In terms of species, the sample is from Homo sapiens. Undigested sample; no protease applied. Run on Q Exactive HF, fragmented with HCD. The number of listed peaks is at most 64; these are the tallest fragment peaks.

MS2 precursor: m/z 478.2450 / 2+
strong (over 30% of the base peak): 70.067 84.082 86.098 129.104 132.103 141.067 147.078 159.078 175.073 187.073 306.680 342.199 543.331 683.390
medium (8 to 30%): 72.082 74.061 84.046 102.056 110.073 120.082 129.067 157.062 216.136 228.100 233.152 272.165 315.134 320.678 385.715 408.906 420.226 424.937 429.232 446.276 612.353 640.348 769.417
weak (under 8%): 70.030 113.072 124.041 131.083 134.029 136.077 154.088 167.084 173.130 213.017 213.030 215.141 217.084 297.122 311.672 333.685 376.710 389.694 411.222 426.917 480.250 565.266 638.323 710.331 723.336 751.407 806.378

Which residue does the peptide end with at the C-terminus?
Leucine or isoleucine, i.e. L/I.

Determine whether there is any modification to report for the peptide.
No.

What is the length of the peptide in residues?
It has 9 residues.

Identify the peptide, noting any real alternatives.
1. GESKYTGTL (confident)

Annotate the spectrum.
immonium L/I = 86.098, y1 = 132.103, a2 = 159.078, immonium K-NH3 = 84.082, b2 = 187.073, immonium T = 74.061, immonium E = 102.056, y2 = 233.152, y3-H2O = 272.165, immonium E-H2O = 84.046, y7 = 769.417, y7-H2O = 751.407, y2-H2O = 215.141, b7 = 723.336, immonium Y = 136.077, internal SKYT = 480.250, b8-H2O = 806.378, b5 = 565.266

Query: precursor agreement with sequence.
Against the calculated m/z of 478.2402, the error is +10.1 ppm.

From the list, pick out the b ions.
b2, b5 and b7.

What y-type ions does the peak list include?
y1, y2 and y7.